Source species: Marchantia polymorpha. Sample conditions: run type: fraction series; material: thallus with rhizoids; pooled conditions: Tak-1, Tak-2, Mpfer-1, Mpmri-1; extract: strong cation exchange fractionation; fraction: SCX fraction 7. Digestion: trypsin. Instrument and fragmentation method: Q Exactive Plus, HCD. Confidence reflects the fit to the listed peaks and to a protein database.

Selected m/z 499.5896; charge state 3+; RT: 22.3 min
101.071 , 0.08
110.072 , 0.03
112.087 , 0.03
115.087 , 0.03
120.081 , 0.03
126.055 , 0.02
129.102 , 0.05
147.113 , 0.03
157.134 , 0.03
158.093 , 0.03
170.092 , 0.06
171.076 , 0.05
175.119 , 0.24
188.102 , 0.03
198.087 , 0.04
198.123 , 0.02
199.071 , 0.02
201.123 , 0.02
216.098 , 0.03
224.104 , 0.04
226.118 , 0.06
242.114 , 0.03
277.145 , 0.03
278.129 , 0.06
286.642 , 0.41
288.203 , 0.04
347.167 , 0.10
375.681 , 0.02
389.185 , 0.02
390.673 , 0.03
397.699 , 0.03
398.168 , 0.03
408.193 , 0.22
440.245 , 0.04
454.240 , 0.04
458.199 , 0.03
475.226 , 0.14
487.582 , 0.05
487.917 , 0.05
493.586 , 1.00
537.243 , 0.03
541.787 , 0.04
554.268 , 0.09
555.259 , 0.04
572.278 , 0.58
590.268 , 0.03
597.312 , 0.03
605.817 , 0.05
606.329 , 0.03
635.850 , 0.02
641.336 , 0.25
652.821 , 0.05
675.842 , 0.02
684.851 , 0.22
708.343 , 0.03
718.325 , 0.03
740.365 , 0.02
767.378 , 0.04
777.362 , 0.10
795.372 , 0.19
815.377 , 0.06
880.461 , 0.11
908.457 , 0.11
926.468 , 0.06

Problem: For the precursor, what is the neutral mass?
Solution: Taking the proton mass 1.00728 off the m/z and then multiplying by 3 gives 1495.747 Da.

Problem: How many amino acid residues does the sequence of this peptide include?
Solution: The peptide is 14 residues long.

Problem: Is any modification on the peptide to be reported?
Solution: No, none to report.

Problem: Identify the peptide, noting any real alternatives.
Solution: QSAQRPGSLPQGDR
Confidence: very high

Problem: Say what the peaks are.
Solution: precursor-18^3 (493.586) | y5 (572.278) | y5^2 (286.642) | y12^2 (641.336) | y1 (175.119) | y13^2 (684.851) | b8-17 (795.372) | y4 (475.226) | b9-17 (908.457) | y3 (347.167) | b5-17 (554.268) | a1 (101.071) | y9 (926.468) | y5-17^2 (278.129) | internal PQ (226.118) | b13-18^2 (652.821) | y11^2 (605.817) | y10^2 (541.787) | b9-18^2 (454.240) | internal PGS-18 (224.104) | b2-18 (198.087) | b5-18^2 (277.145) | y4-17 (458.199) | y1-17 (158.093) | b8-18^2 (397.699) | a2 (188.102) | imm. R-17 (112.087) | internal PGS (242.114) | b4-17 (398.168) | b7-17 (708.343) | b2 (216.098) | y13-18^2 (675.842) | internal PQ-28 (198.123) | b2-17 (199.071) | internal SL (201.123)

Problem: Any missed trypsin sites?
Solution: No site was missed.

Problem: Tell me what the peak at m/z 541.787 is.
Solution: The ion at m/z 541.787 is y10^2, corresponding to the last 10 residues (RPGSLPQGDR), charge 2+.

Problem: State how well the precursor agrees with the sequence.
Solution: Taking 499.5903 as the calculated m/z, the error equals -1.5 ppm.